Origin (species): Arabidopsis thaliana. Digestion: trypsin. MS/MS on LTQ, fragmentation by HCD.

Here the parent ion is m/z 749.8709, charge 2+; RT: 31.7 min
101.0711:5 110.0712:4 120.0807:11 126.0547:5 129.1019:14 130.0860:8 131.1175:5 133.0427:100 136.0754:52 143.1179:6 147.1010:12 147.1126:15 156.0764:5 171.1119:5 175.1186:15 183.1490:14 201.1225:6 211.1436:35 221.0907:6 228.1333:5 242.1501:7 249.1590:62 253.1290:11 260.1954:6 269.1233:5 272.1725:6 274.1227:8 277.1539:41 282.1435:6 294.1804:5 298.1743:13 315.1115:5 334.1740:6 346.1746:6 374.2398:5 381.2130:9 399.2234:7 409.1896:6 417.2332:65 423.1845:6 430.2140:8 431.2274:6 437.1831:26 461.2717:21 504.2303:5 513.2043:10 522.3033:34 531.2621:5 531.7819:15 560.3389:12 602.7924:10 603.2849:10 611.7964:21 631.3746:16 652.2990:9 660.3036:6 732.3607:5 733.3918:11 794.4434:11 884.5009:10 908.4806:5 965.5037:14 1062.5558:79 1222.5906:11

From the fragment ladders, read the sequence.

The precursor ion at m/z 749.8709 carries charge 2+, so its neutral mass is 1497.727 Da.

y series, C-terminal residue first, counted from water plus a proton (19.018):
y1 147.1126: +128.0948 = K
y2 260.1954: +113.0828 = L/I
y 374.2398: +114.0444 = perhaps N, or G + G
y 461.2717: +87.0319 = S
y 560.3389: +99.0672 = V
y 631.3746: +71.0357 = A
y 794.4434: +163.0688 = Y
y 908.4806: +114.0372 = N
y 965.5037: +57.0231 = G
y 1062.5558: +97.0521 = P
y 1222.5906: +160.0348 = C(+57.02)
Delta (MH+ - last y): 276.14 = possibly L/I + Y (order not shown)

From the N-terminus, the b series, with one proton (1.007) as its origin:
b2 277.1539: +276.1466 = possibly L/I + Y (order not shown)
b3 437.1831: +160.0292 = C(+57.02)

Combined: [gap 276.1466]C(cam)PGNYAVS[gap 114.0444]LK. These steps give only the mass of each gap. L = Leu or Ile.

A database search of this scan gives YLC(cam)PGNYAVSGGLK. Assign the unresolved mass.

YL weighs 276.147, for the gap of 276.1466.
GG weighs 114.043, for the gap of 114.0444.
Whole peptide: calculated 1497.729 Da, measured 1497.727.

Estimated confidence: confident
Assigned peaks: y(1)-H2O 129.1019, y(1)-NH3 130.0860, immonium C(cam) 133.0427, immonium Y 136.0754, int. AV-CO 143.1179, y(1) 147.1126, int. AV 171.1119, int. GGL 228.1333, a(2) 249.1590, y(2) 260.1954, int. PGN 269.1233, int. LC(cam) 274.1227, b(2) 277.1539, int. C(cam)PG 315.1115, int. YAV 334.1740, y(4) 374.2398, a(3) 409.1896, b(3) 437.1831, y(5) 461.2717, y(11) 2+ 531.7819, y(6) 560.3389, y(12)-H2O 2+ 602.7924, y(12)-NH3 2+ 603.2849, y(12) 2+ 611.7964, y(7) 631.3746, y(8) 794.4434, y(9) 908.4806, y(10) 965.5037, y(11) 1062.5558, y(12) 1222.5906